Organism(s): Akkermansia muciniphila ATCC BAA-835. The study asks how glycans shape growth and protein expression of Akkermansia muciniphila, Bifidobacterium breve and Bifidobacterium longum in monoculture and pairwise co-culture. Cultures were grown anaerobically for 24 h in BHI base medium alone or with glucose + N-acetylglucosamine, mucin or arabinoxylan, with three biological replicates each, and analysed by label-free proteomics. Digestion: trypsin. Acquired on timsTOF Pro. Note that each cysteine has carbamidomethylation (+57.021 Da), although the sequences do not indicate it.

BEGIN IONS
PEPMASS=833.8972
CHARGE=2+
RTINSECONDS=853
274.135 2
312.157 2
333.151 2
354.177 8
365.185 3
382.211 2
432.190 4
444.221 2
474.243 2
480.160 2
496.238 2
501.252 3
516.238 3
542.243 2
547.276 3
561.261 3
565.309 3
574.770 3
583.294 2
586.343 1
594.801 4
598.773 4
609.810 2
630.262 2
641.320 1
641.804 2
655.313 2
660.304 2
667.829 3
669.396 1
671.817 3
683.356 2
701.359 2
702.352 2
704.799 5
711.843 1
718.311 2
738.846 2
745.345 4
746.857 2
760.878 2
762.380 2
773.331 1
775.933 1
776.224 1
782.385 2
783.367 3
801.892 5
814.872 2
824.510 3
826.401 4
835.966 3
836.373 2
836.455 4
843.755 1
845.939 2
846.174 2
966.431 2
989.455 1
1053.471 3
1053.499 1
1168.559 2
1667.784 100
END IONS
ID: FPAANISSVM[+15.9949]HDAYK
Assignment confidence: 0.90
Mods: oxidation on M10; Molecular formula: C74H111N19O23S; Monoisotopic mass: 1665.7821 Da; Intensity explained: 7%; Backbone bonds with an ion: 5 of 14; From protein: Efflux transporter, RND family, MFP subunit (Amuc_2029, B2UP68); Residues: 303-317; Species: Akkermansia muciniphila; Observed mass: 1665.780 Da; Residues the ladder does not order: F1-P2, A3-N5, S8-H11, D12-K15
Fragment annotation: 496.238 [y4], 501.252 [b5], 574.770 [y10-18^2], 683.356 [b7-18], 701.359 [b7], 711.843 [y13^2], 966.431 [y8], 1053.471 [y9]